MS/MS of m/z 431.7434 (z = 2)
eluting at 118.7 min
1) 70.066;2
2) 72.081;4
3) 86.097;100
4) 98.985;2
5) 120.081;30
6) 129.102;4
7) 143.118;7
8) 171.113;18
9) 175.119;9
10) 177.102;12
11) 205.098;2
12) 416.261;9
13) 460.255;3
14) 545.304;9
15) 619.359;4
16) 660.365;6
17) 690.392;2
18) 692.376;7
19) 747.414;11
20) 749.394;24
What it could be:
1. LGFELQR	0.99
Calculated monoisotopic mass: 861.4709 Da | Precursor error: +1.6 ppm | Intensity explained: 86% | Cleavages seen: 5 of 6
Ion assignments: 86.097 imm L/I | 120.081 imm F | 143.118 a2 | 171.113 b2 | 175.119 y1 | 177.102 internal GF-CO | 205.098 internal GF | 416.261 y3 | 545.304 y4 | 692.376 y5 | 749.394 y6

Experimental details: Sample origin: Pseudomonas putida KT2440. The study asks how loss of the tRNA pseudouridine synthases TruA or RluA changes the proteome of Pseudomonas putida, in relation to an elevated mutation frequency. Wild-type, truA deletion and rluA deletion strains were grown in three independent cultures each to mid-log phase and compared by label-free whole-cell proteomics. Sample details: strain: PaW85 (KT2440 isogenic); material: whole cells; genotype: truA deletion; medium: M9 glucose + casamino acids; time: mid-log phase. The protease here was trypsin. Instrument = LTQ Orbitrap XL.